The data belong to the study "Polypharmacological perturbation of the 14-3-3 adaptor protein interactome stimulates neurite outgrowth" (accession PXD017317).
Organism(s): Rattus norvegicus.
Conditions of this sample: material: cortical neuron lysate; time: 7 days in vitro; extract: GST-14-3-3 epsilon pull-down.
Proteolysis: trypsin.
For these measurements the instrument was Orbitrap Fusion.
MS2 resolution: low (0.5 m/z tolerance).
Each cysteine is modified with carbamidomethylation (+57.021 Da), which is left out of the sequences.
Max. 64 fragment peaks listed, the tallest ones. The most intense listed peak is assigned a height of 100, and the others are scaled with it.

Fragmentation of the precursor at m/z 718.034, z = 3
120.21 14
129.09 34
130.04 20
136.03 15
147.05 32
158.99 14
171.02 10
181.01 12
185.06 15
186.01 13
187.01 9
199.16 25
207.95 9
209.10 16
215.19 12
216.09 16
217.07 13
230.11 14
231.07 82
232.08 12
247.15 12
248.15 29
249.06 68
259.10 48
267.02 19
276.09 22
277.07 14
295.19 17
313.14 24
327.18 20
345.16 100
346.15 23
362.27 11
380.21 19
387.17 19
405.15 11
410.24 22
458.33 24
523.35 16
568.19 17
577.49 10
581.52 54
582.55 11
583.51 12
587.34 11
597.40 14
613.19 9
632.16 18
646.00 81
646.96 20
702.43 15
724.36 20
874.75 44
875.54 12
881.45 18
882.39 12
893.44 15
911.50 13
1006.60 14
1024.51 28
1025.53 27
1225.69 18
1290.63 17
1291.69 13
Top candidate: EFQPPSQIAESTIHEIPTK, 99%
Explained intensity: 42%
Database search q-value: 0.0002
Precursor neutral mass: 2151.080 Da
Residues whose order the peaks leave open: E1-Q3, P4-I8, A9-I13
Peak labels:
120.21 14 none
129.09 34 y1-H2O
130.04 20 none
136.03 15 none
147.05 32 y1
158.99 14 none
171.02 10 none
181.01 12 none
185.06 15 none
186.01 13 none
187.01 9 none
199.16 25 none
207.95 9 none
209.10 16 none
215.19 12 none
216.09 16 none
217.07 13 none
230.11 14 y2-H2O or y4²⁺
231.07 82 y2-NH3
232.08 12 none
247.15 12 none
248.15 29 y2
249.06 68 a2
259.10 48 b2-H2O
267.02 19 none
276.09 22 none
277.07 14 none
295.19 17 none
313.14 24 none
327.18 20 y3-H2O
345.16 100 y3
346.15 23 none
362.27 11 none
380.21 19 none
387.17 19 b3-H2O
405.15 11 b3
410.24 22 none
458.33 24 y4
523.35 16 none
568.19 17 none
577.49 10 none
581.52 54 none
582.55 11 none
583.51 12 y16³⁺
587.34 11 y5
597.40 14 none
613.19 9 y11²⁺
632.16 18 none
646.00 81 none
646.96 20 none
702.43 15 none
724.36 20 y6
874.75 44 y16²⁺
875.54 12 none
881.45 18 none
882.39 12 none
893.44 15 none
911.50 13 none
1006.60 14 none
1024.51 28 none
1025.53 27 none
1225.69 18 y11
1290.63 17 none
1291.69 13 none